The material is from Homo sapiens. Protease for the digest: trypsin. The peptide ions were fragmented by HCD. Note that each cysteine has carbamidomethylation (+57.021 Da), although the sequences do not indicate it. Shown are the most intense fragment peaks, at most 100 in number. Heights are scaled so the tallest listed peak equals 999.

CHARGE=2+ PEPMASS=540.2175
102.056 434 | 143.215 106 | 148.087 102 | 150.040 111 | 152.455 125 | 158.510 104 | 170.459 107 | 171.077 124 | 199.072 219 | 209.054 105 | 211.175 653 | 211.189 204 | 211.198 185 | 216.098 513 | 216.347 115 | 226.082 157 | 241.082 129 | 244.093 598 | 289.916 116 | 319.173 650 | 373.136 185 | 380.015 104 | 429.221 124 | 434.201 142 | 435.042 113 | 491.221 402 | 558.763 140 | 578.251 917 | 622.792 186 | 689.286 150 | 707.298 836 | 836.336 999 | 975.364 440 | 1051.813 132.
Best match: NEEQ(+0.98)SGDGSR [0.99]
PTMs: deamidation on Q4
Monoisotopic mass: 1078.4163 Da
Precursor error: +3.8 ppm
Bond coverage: 6 of 9
Neutral mass: 1078.420 Da
Residues the ladder does not order: N1-E2, G8-R10
Peak annotations:
imm(E)	102.06
a2	216.10
b2-H2O	226.08
b2	244.09
y3	319.17
b3	373.14
y4	434.20
y5	491.22
y6	578.25
y7-H2O	689.29
y7	707.30
y8	836.34